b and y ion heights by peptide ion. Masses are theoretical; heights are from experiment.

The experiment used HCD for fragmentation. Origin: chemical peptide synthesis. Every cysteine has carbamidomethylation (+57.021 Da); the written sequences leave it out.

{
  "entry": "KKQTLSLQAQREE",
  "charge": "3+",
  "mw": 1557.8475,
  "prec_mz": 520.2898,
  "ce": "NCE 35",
  "Mz": [129.102,148.060,257.197,277.103,281.135,300.197,316.654,343.713,380.683,385.256,400.255,433.204,437.225,464.285,486.303,499.803,561.263,599.388,632.300,641.883,686.420,706.404,715.884,760.358,799.504,873.442,927.562,960.474,998.599,1174.606],
  "height": [127,77,39,6,10,22,34,36,15,36,64,131,13,50,40,13,326,90,999,5,160,11,20,532,101,81,16,76,6,7],
  "annotation": ["b2++","y1","b2","y2","y4++","b5++","y5++","b6++","y6++","b3","b7++","y3","y7++","b8++","b4","b9++","y4","b5","y5","b11++","b6","b12++","y12++","y6","b7","y7","b8","y8","b9","y10"]
}

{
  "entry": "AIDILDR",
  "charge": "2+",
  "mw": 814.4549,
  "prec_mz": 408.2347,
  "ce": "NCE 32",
  "Mz": [175.119,185.128,290.146,300.155,403.230,516.314,631.341,744.425],
  "height": [335,149,51,88,164,325,999,26],
  "annotation": ["y1","b2","y2","b3","y3","y4","y5","y6"]
}

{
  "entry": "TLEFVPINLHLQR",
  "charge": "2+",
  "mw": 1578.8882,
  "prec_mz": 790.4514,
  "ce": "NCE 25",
  "Mz": [175.119,215.139,344.182,416.262,491.250,495.796,545.330,553.320,590.318,618.864,683.385,780.448,893.532,990.584,1089.653,1236.721,1365.764],
  "height": [78,135,176,21,224,137,52,37,160,24,60,37,22,999,81,50,31],
  "annotation": ["y1","b2","b3","y3","b4","y8++","y9++","y4","b5","y10++","y11++","y6","y7","y8","y9","y10","y11"]
}

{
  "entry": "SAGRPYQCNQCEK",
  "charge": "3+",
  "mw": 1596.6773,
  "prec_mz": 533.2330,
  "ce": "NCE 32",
  "Mz": [147.113,159.076,380.690,436.186,564.245,632.315,678.288,720.311,755.830,760.374,838.318],
  "height": [74,230,47,109,84,59,118,999,245,102,153],
  "annotation": ["y1","b2","b7++","y3","y4","b6","y5","y11++","y12++","b7","y6"]
}

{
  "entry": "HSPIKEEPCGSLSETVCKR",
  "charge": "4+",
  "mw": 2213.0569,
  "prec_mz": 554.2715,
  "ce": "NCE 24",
  "Mz": [175.119,225.098,281.660,303.214,332.184,411.211,435.235,440.221,459.738,463.245,465.224,496.763,539.753,562.313,563.330,568.790,611.780,631.645,648.805,663.361,663.996,668.322,693.007,697.332,761.853,776.359,792.403,821.415,826.374,826.883,879.435,890.422],
  "height": [64,425,26,26,261,185,73,116,23,157,420,27,51,98,42,67,86,27,44,118,999,56,420,490,53,158,31,46,69,79,30,67],
  "annotation": ["y1","b2","y4++","y2","y5++","b7++","b4","y7++","b8++","y3","y12+++","y8++","b9++","y4","b5","y10++","b11++","y16+++","y11++","y5","y17+++","b12++","y18+++","y12++","y13++","b14++","y6","b7","y14++","b15++","y7","y15++"]
}

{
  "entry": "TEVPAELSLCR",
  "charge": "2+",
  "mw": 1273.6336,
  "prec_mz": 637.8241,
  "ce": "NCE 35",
  "Mz": [175.119,231.098,330.166,335.150,448.234,473.245,522.779,535.266,648.350,777.392,848.429,945.482,1044.551],
  "height": [312,999,84,27,53,312,38,131,190,182,187,846,77],
  "annotation": ["y1","b2","b3","y2","y3","y8++","y9++","y4","y5","y6","y7","y8","y9"]
}

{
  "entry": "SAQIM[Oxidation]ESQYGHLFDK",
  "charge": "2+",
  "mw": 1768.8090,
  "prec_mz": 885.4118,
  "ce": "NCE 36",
  "Mz": [147.113,159.076,262.140,287.135,400.219,409.208,659.351,716.373,879.436,1094.526,1223.569],
  "height": [439,683,547,999,236,536,420,550,374,468,241],
  "annotation": ["y1","b2","y2","b3","b4","y3","y5","y6","y7","y9","y10"]
}

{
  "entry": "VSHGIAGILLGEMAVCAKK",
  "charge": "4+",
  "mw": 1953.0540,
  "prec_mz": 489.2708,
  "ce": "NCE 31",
  "Mz": [147.113,187.108,275.208,324.167,338.694,346.245,369.528,381.188,404.214,468.736,494.272,497.246,506.276,553.788,565.309,605.344,610.331,622.331,676.381,735.415,807.422,848.499,936.464,993.486,1106.570],
  "height": [238,20,85,74,17,88,18,167,296,107,188,999,351,692,169,334,340,880,544,862,472,318,88,490,23],
  "annotation": ["y1","b2","y2","b3","y6++","y3","y10+++","b4","y7++","y8++","b5","y9++","y4","y10++","b6","y5","y11++","b7","y6","b8","y7","b9","y8","y9","y10"]
}